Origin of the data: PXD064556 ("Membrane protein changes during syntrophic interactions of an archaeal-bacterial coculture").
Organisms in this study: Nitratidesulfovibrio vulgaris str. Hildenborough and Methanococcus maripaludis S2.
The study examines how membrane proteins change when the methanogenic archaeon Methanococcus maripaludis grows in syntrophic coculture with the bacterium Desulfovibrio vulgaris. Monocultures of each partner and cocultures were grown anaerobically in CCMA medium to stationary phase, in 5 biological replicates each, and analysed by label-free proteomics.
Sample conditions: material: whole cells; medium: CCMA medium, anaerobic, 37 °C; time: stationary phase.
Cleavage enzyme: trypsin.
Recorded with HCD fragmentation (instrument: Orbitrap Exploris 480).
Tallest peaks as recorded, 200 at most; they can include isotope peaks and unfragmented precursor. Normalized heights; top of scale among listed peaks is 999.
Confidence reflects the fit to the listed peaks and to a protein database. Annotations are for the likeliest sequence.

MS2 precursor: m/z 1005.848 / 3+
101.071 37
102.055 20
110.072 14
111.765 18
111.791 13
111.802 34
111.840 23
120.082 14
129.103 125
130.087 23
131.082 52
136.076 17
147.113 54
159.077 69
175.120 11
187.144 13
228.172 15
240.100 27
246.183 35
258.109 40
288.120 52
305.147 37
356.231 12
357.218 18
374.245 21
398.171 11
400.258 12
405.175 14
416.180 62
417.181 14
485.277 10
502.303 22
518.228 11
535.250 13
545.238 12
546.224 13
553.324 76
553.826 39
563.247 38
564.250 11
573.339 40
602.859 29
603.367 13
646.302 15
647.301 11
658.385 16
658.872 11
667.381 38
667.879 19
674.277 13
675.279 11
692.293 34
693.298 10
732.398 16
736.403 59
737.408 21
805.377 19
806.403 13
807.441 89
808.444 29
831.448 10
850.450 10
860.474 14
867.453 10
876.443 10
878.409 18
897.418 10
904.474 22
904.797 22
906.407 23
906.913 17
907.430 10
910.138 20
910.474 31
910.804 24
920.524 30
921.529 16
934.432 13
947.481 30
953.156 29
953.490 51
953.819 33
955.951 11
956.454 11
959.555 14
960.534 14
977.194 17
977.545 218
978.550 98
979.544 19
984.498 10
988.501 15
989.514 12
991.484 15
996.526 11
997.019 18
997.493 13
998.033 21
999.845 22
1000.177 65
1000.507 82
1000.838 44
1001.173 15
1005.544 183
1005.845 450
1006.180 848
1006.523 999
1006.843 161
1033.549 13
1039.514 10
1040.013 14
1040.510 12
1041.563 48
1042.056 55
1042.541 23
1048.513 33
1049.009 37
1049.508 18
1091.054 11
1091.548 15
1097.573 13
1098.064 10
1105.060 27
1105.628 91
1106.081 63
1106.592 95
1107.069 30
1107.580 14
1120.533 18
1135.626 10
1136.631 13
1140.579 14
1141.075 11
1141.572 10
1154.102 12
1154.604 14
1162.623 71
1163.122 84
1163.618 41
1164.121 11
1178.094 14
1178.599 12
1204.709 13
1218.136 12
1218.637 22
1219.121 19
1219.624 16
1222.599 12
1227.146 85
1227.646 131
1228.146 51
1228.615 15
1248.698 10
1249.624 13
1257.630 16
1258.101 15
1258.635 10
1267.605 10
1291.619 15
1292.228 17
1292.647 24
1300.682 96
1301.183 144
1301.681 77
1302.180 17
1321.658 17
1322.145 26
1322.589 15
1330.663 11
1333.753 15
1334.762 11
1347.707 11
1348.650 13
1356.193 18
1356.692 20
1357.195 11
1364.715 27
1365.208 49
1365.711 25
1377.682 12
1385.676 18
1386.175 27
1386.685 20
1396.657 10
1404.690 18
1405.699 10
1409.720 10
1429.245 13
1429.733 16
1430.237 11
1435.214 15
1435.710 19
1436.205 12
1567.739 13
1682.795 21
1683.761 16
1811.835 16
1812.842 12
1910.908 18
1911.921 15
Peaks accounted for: 101.071 [imm(Q)], 102.055 [imm(E)], 120.082 [imm(F)], 129.103 [y1-H2O+], 130.087 [y1-NH3+], 131.082 [a2+], 136.076 [imm(Y)], 147.113 [y1+], 159.077 [b2+], 228.172 [y2-H2O+], 240.100 [int EQ-H2O], 246.183 [y2+], 258.109 [int EQ], 288.120 [b3+], 356.231 [y3-H2O+], 357.218 [y3-NH3+], 374.245 [y3+], 398.171 [b4-H2O+], 416.180 [b4+], 417.181 [b4+ iso1], 485.277 [y4-NH3+], 502.303 [y4+], 535.250 [a5+], 545.238 [b5-H2O+], 546.224 [b5-NH3+], 553.324 [y10++], 553.826 [y10++ iso1], 563.247 [b5+], 564.250 [b5+ iso1], 573.339 [y5+], 602.859 [y11++], 646.302 [b11++], 658.385 [y12-H2O++], 658.872 [y12-NH3++], 667.381 [y12++], 667.879 [y12++ iso1], 674.277 [b6-H2O+], 675.279 [b6-H2O+ iso1], 692.293 [b6+], 693.298 [b6+ iso1], 736.403 [y6+], 737.408 [y6+ iso1], 805.377 [b7+], 807.441 [y7+], 808.444 [y7+ iso1], 897.418 [b15-H2O++], 906.407 [b15++], 906.913 [b15++ iso1], 910.138 [y23+++], 910.474 [y23+++ iso1], 910.804 [y23+++ iso2], 920.524 [y8+], 921.529 [y8+ iso1], 934.432 [b8+], 953.156 [y24+++], 953.490 [y24+++ iso1], 953.819 [y24+++ iso2], 955.951 [b16++], 956.454 [b16++ iso1], 960.534 [y9-NH3+], 977.545 [y9+], 978.550 [y9+ iso1], 979.544 [y9+ iso2], 998.033 [y17++], 999.845 [prec-H2O+++], 1000.177 [prec-NH3+++], 1000.507 [prec-NH3+++ iso1], 1000.838 [prec-NH3+++ iso2], 1001.173 [prec-NH3+++ iso3], 1005.845 [prec+++], 1006.180 [prec+++ iso1], 1006.523 [prec+++ iso2], 1039.514 [b18-H2O++], 1040.013 [b18-H2O++ iso1], 1040.510 [b18-H2O++ iso2], 1041.563 [y18++], 1042.056 [y18++ iso1], 1048.513 [b18++], 1049.009 [b18++ iso1], 1049.508 [b18++ iso2], 1097.573 [y19-NH3++], 1105.060 [b19++], 1105.628 [y10+], 1106.081 [y19++], 1106.592 [y19++ iso1], 1140.579 [b20++], 1141.075 [b20++ iso1], 1141.572 [b20++ iso2], 1154.102 [y20-NH3++], 1154.604 [y20-NH3++ iso1], 1162.623 [y20++], 1163.122 [y20++ iso1], 1163.618 [y20++ iso2], 1164.121 [y20++ iso3], 1204.709 [y11+], 1218.136 [y21-H2O++], 1218.637 [y21-NH3++], 1227.146 [y21++], 1227.646 [y21++ iso1], 1228.146 [y21++ iso2], 1257.630 [b22++], 1291.619 [b11+], 1300.682 [y22++], 1301.183 [y22++ iso1], 1301.681 [y22++ iso2], 1302.180 [y22++ iso3], 1321.658 [b23++], 1333.753 [y12+], 1334.762 [y12+ iso1], 1356.193 [y23-NH3++], 1356.692 [y23-NH3++ iso1], 1357.195 [y23-NH3++ iso2], 1364.715 [y23++], 1365.208 [y23++ iso1], 1365.711 [y23++ iso2], 1385.676 [b24++], 1386.175 [b24++ iso1], 1386.685 [b24++ iso2], 1404.690 [b12+], 1405.699 [b12+ iso1], 1429.245 [y24++], 1435.214 [b25++], 1435.710 [b25++ iso1], 1436.205 [b25++ iso2], 1567.739 [b13+], 1682.795 [b14+], 1811.835 [b15+], 1812.842 [b15+ iso1], 1910.908 [b16+], 1911.921 [b16+ iso1]
Plausible peptides: {"SAEQFELESNRLYDEVKGLAYAQQVK": "very high"}
Bond coverage: 23 of 25 | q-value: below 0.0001 | Protein match: Glu/Leu/Phe/Val dehydrogenase family protein (DVU_0964, Q72DG5) | Measured neutral mass: 3014.522 Da | Residues whose order the peaks leave open: S1-A2, N10-R11